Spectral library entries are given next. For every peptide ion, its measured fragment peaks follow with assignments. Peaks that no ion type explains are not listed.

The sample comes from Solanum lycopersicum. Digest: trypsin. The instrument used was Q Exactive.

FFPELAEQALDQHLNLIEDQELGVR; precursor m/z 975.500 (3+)
110.0713 10 imm. H
120.0810 100 imm. F
199.1077 42 PE-CO internal
227.1028 78 PE internal
267.1498 65 a2
295.1442 11 b2
331.2076 9 y3
340.1866 38 PEL internal
444.2942 13 y4
701.3947 29 y6
816.4130 14 y7
877.4445 11 b15++
945.4592 16 y8
946.4894 29 y16++
982.0242 13 y17++
1037.5302 11 y18-NH3++
1058.5543 59 y9
1146.0839 31 y20++
1171.6276 16 y10
1202.6233 37 y21++
1285.6830 58 y11
1315.6654 33 y23++
1398.7552 43 y12
1535.8134 13 y13
Estimated confidence: 0.99

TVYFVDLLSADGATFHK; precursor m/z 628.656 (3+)
110.0717 11 imm. H
120.0811 32 imm. F
129.1024 16 y1-H2O
136.0759 31 imm. Y
147.1125 3 y1
159.0761 3 SA internal
173.1286 100 a2
199.1808 15 LL-CO internal
201.1234 28 b2
227.1750 11 LL internal
229.1181 8 DL internal
244.0931 2 ADG internal
266.1620 2 y2-H2O
283.1436 23 YF-CO internal
284.1719 9 y2
311.1390 17 YF internal
328.1886 3 VDL internal
342.2032 3 DLL internal
362.1717 13 FVD internal
364.1870 3 b3
431.2399 3 y3
525.2364 3 YFVD internal
532.2933 2 y4
660.3448 11 y6
775.3686 7 y7
846.4149 8 y8
933.4419 29 y9
1028.5128 3 y10-H2O
1046.5157 15 y10
1274.6421 11 y12
Estimated confidence: 0.99

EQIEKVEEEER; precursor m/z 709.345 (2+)
175.1201 17 y1
240.0985 41 b2-H2O
258.1092 59 b2
304.1625 38 y2
459.7309 14 y7++
562.2484 11 y4
580.7958 14 y9++
691.2948 55 y5
700.3443 59 parent-H2O++
790.3596 100 y6
918.4509 68 y7
1047.5020 79 y8
1160.5875 68 y9
Estimated confidence: 0.99

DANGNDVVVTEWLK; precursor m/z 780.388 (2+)
129.1027 27 y1-H2O
130.0865 5 y1-NH3
147.1128 26 y1
159.0764 36 a2
159.0916 16 imm. W
172.0721 6 NG internal
186.0865 6 AN internal
187.0711 42 b2
201.1240 8 VT internal
215.1019 5 DV internal
260.1971 18 y2
301.1132 5 b3
329.1472 4 NDV internal
401.1392 13 NGND internal
417.1761 10 TEW internal
446.2746 35 y3
570.1801 7 b6-NH3
575.3208 16 y4
669.2505 9 b7-NH3
676.3679 53 y5
775.4357 82 y6
874.5018 100 y7
973.5692 28 y8
1088.6007 28 y9
1202.6439 6 y10
1259.6570 18 y11
Estimated confidence: 0.99

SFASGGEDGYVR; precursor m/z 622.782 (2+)
120.0812 14 imm. F
131.0814 3 AS-CO internal
136.0754 2 imm. Y
159.0761 6 AS internal
175.1192 13 y1
207.1128 100 a2
235.1076 46 b2
274.1861 2 y2
306.1452 10 b3
461.2074 2 y9-H2O++
494.2722 25 y4
609.3026 10 y5
738.3434 3 y6
795.3635 9 y7
852.3834 36 y8
939.4155 57 y9
1010.4521 54 y10
Estimated confidence: 0.99

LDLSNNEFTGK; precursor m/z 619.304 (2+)
120.0810 64 imm. F
129.1025 55 y1-H2O
130.0863 11 y1-NH3
147.1127 37 y1
187.1076 46 y2-NH3
201.1234 80 a2
204.1340 34 y2
216.0983 7 NE-CO internal
226.0822 9 NE-H2O internal
229.1182 75 b2
244.0921 9 NE internal
305.1826 37 y3
452.2496 36 y4
581.2933 13 y5
695.3379 23 y6
809.3761 48 y7
879.3909 8 y8-NH3
896.4122 100 y8
1009.4875 43 y9
1124.5247 35 y10
Estimated confidence: 0.99